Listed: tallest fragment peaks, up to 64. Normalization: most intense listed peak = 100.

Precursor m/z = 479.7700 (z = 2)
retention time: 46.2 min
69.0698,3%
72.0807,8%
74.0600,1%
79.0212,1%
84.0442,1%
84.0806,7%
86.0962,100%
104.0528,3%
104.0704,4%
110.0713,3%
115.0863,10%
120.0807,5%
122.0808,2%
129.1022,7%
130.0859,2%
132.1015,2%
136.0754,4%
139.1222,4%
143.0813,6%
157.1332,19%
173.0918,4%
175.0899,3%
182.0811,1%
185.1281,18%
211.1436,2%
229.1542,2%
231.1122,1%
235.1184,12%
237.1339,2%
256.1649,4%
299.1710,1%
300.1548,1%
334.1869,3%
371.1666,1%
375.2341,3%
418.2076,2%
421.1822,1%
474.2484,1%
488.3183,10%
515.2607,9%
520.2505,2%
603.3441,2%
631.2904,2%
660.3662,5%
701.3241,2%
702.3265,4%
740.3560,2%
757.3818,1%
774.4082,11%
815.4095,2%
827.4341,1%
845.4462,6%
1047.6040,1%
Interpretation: IANGDIRSL
Estimated confidence: almost certain
Elemental formula: C40H71N13O14 | Calculated monoisotopic mass: 957.5243 Da | Error: +1.1 ppm | Share of listed intensity explained: 57% | Bonds covered: 7 of 8 | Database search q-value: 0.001 | From protein: tRNA-dihydrouridine(20a/20b) synthase [NAD(P)+]-like (DUS4L, O95620) | Protein's organism: Homo sapiens | Precursor neutral mass: 957.525 Da | Order taken from the database: R7-S8
Ion assignments: {"86.0962": "imm. L/I", "132.1015": "y1", "157.1332": "a2", "185.1281": "b2", "299.1710": "b3", "375.2341": "y3", "488.3183": "y4", "603.3441": "y5", "660.3662": "y6", "757.3818": "y7-NH3", "774.4082": "y7", "827.4341": "b8", "845.4462": "y8"}

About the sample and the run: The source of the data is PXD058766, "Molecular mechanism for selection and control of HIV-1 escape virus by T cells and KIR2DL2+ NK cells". The study covers Homo sapiens and Human immunodeficiency virus 1. Conditions of this sample: strain: CD4.221-C*12:02; material: B lymphoblastoid cells; treatment: HIV-1 NL4-3 infection; genotype: virus wild type; time: 3 days post infection; extract: HLA class I peptides (W6/32 immunoprecipitation); fraction: odd fraction pool. No protease was used to prepare these peptides. The data come from Q Exactive HF.